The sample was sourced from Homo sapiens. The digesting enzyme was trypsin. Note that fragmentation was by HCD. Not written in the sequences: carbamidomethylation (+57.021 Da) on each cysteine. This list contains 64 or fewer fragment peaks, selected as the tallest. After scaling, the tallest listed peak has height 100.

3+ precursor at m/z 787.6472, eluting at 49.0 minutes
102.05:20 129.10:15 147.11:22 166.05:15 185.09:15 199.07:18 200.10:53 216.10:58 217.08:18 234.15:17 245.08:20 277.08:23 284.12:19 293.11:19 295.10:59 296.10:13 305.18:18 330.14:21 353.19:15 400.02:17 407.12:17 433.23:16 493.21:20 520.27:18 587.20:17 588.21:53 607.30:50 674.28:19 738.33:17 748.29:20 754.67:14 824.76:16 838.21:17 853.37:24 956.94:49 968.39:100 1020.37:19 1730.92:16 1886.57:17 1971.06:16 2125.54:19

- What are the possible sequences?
  SQNSQESTADESEDDMSSQASK
Confidence: very high, 99%
Also possible: none

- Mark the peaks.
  [(102.05, "imm. E"), (129.10, "y1-H2O+"), (147.11, "y1+"), (199.07, "b2-NH3+"), (216.10, "b2+"), (234.15, "y2+"), (305.18, "y3+"), (330.14, "b3+"), (433.23, "y4+"), (520.27, "y5+"), (607.30, "y6+"), (674.28, "b6+"), (738.33, "y7+"), (853.37, "y8+"), (968.39, "y9+")]